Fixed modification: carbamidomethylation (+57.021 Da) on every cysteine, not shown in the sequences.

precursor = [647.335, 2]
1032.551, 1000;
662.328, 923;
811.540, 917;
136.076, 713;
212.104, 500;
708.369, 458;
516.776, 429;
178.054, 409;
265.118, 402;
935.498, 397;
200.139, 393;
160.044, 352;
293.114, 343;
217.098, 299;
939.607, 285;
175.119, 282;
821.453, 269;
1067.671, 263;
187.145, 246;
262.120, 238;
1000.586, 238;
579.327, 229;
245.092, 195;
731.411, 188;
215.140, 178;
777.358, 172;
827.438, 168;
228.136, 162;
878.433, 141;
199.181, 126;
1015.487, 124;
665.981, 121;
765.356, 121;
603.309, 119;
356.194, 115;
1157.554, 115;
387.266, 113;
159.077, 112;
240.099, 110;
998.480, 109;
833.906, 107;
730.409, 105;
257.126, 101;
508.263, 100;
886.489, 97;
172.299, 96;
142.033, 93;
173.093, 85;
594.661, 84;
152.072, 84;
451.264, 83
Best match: FNPNIEQYLR (near certain, 99%)
Formula: C59H88N16O17 | Monoisotopic mass: 1292.6513 Da | Intensity explained: 34% | Cleavages seen: 7 of 9 | Order not shown by the fragments: F1-N2, Y8-L9
Peak identities:
136.076,imm. Y
175.119,y1+
245.092,b2-NH3+
262.120,b2+
451.264,y3+
508.263,y8-NH3++
516.776,y8++
579.327,y4+
708.369,y5+
821.453,y6+
935.498,y7+
1032.551,y8+

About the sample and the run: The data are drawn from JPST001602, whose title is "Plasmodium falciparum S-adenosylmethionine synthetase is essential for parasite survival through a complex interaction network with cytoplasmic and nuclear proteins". Digestion of the proteins employed trypsin. Ions fragmented via HCD.